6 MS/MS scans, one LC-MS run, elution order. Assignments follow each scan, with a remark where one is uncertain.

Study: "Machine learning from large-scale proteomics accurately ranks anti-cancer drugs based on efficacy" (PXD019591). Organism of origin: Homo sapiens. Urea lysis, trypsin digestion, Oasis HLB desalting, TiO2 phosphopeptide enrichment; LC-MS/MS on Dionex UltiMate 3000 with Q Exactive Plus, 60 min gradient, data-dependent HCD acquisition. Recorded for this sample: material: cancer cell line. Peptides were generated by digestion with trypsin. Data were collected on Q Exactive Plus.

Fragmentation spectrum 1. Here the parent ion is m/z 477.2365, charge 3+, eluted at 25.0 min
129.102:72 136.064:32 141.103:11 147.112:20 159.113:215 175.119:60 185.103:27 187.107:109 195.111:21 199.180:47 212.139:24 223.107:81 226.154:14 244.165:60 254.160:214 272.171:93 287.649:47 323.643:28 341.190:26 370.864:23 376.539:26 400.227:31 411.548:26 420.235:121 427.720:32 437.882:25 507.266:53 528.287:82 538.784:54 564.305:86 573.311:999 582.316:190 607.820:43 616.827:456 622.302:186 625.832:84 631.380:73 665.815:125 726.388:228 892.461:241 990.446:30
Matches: {"VSPRPS[Phospho]PTQQPR": "99%"}
Modified residues: phosphorylation on S6
Precursor mass error: +0.1 ppm
Matched intensity: 70%
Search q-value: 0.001
Peak identities: 175.119 [y1], 272.171 [y2], 400.227 [y3], 528.287 [y4], 726.388 [y6], 990.446 [y8], 622.302 [y10++], 665.815 [y11++], 187.107 [b2], 254.160 [y2-H2O], 892.461 [y8-H3PO4], 573.311 [y10-H3PO4++], 616.827 [y11-H3PO4++], 159.113 [a2], 341.190 [int(SPR)]

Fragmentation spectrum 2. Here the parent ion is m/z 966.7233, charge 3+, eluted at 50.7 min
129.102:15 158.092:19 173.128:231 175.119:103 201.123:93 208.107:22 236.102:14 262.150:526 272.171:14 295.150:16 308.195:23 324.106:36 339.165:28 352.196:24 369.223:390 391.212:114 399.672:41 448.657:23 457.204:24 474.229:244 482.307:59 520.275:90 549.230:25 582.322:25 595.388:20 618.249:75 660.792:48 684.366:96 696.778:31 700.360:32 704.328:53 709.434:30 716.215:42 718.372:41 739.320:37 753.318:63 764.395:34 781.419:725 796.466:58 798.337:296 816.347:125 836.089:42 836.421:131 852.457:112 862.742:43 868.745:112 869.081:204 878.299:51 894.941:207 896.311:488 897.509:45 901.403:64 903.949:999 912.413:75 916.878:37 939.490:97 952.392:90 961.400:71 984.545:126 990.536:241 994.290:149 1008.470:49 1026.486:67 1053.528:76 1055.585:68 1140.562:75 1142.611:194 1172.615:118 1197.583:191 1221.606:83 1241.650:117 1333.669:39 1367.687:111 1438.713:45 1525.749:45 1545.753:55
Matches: {"S[Phospho]RS[Phospho]RS[Phospho]PT[Phospho]PPSSAGLGSNSAPPIPDSR": "75%", "S[Phospho]RS[Phospho]RS[Phospho]PTPPS[Phospho]SAGLGSNSAPPIPDSR": "10%", "other": "15%"}
Peak identities, taking the likeliest candidate: 175.119 [y1], 262.150 [y2], 474.229 [y4], 684.366 [y6], 781.419 [y7], 391.212 [y7++], 852.457 [y8], 939.490 [y9], 1053.528 [y10], 1140.562 [y11], 1197.583 [y12], 1367.687 [y14], 1438.713 [y15], 1525.749 [y16], 903.949 [y19++], 324.106 [b2], 158.092 [y1-NH3], 457.204 [y4-NH3], 764.395 [y7-NH3], 894.941 [y19-H2O++], 549.230 [b4-H3PO4], 994.290 [b7-H3PO4], 308.195 [int(PPI)], 520.275 [int(PPIPD)]

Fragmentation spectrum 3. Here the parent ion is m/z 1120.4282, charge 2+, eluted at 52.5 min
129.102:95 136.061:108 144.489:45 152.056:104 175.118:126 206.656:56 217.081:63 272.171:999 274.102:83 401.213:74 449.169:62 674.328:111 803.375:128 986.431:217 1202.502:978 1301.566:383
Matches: {"GMGDTYSEVSENS[Phospho]ESWEPR": "80%", "GMGDTYSEVS[Phospho]ENSESWEPR": "5%"}
Peak identities, taking the likeliest candidate: 175.118 [y1], 272.171 [y2], 401.213 [y3], 674.328 [y5], 986.431 [y8-H3PO4], 1202.502 [y10-H3PO4], 1301.566 [y11-H3PO4], 217.081 [int(DT)], 274.102 [int(GDT)]

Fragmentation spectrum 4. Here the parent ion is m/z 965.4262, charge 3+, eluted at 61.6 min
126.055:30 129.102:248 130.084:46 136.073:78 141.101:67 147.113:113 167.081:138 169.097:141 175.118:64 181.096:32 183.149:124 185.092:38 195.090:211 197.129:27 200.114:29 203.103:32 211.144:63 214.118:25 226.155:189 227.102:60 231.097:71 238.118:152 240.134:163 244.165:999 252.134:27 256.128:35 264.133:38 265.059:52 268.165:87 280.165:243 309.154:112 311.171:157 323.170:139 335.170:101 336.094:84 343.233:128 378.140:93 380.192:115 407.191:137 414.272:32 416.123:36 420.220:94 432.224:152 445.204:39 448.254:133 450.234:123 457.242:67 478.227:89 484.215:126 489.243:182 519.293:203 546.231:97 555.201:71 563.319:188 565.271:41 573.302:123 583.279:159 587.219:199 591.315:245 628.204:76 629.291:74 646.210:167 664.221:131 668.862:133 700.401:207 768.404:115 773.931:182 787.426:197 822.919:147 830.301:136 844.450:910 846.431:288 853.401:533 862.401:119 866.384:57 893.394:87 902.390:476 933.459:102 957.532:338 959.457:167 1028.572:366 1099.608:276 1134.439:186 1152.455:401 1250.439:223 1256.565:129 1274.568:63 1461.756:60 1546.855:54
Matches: {"TEN[Deamidated]GT[Phospho]C[Carbamidomethyl]PSPPQPLS[Phospho]PAAALGSGSAAAVPK": "90%"}
Modified residues: deamidation on N3, phosphorylation on T5, carbamidomethylation on C6 and phosphorylation on S14
Precursor mass error: -1.3 ppm
Matched intensity: 48%
Peak identities: 147.113 [y1], 244.165 [y2], 343.233 [y3], 414.272 [y4], 700.401 [y8], 787.426 [y9], 844.450 [y10], 957.532 [y11], 1028.572 [y12], 1099.608 [y13], 822.919 [y18++], 231.097 [b2], 1250.439 [b11], 129.102 [y1-H2O], 226.155 [y2-H2O], 668.862 [y16-H3PO4++], 1546.855 [y18-H3PO4], 773.931 [y18-H3PO4++], 646.210 [b6-H3PO4], 830.301 [b8-H3PO4], 1152.455 [b11-H3PO4], 203.103 [a2], 214.118 [int(AAA)], 240.134 [int(PAA)], 268.165 [int(AVP)], 311.171 [int(PAAA)], 323.170 [int(PPQ)], 336.094 [int(S[Phospho]PA)], 378.140 [int(PLS[Phospho])], 420.220 [int(PPQP)], 546.231 [int(PLS[Phospho]PA)]

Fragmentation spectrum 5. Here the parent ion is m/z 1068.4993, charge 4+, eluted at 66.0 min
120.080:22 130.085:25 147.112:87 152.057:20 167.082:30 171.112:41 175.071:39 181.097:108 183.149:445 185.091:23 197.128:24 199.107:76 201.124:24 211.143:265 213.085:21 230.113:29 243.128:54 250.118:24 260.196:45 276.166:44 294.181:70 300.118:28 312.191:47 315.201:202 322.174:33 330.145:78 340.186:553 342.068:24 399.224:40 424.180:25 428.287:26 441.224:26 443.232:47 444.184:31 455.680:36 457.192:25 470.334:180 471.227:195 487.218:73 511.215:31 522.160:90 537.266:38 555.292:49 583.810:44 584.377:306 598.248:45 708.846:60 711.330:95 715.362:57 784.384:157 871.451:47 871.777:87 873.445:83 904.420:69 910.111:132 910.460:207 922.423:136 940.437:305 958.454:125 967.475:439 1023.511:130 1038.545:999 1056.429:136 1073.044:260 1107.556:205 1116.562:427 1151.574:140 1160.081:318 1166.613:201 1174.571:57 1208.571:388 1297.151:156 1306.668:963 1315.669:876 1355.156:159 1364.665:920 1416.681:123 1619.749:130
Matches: {"SSS[Phospho]PTSSLTQPIEM[Oxidation]PTLSSS[Phospho]PTEERPTVGPGQQDNPLLK at M+1": "75%", "other": "25%"}
Peak identities: 147.112 [y1], 260.196 [y2], 470.334 [y4], 584.377 [y5], 555.292 [y10++], 1166.613 [y11], 583.810 [y11++], 1038.545 [y19++], 1364.665 [y25++], 910.111 [y25+++], 175.071 [b2], 342.068 [b3], 1056.429 [b10], 130.085 [y1-NH3], 1073.044 [y20-H3PO4++], 1116.562 [y21-H3PO4++], 1160.081 [y22-H3PO4++], 1315.669 [y25-H3PO4++], 522.160 [b5-H2O], 958.454 [b10-H3PO4], 171.112 [int(PT-CO)], 181.097 [int(PT-H2O)], 183.149 [int(PI-CO)], 199.107 [int(PT)], 201.124 [int(SL)], 211.143 [int(PI)], 230.113 [int(TQ)], 294.181 [int(PTL-H2O)], 312.191 [int(PTL)], 322.174 [int(PIE-H2O)], 340.186 [int(PIE)], 399.224 [int(PTLS)], 457.192 [int(PTEE)]

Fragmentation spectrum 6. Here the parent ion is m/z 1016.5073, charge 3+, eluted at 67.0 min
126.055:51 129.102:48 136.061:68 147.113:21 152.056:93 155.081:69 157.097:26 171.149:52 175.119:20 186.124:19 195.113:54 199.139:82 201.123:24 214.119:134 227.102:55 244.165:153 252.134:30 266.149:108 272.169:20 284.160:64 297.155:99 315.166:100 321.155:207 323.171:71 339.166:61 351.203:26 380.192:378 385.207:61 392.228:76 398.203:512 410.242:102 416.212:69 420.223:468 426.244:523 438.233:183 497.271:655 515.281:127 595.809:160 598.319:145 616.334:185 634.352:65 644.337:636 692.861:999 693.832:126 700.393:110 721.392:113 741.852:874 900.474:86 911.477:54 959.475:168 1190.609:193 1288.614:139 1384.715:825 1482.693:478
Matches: {"RGIIDDVMKELNFVTDSVEQ[Deamidated]ELPSSPK": "20%", "RGIIDDVMKELNFVTDSVEQELPSSPK at M+1": "5%", "other": "75%"}
Peak identities, taking the likeliest candidate: 147.113 [y1], 244.165 [y2], 515.281 [y5], 385.207 [b7++], 900.474 [b8], 1384.715 [b12], 692.861 [b12++], 129.102 [y1-H2O], 157.097 [y3-H2O++], 497.271 [y5-H2O]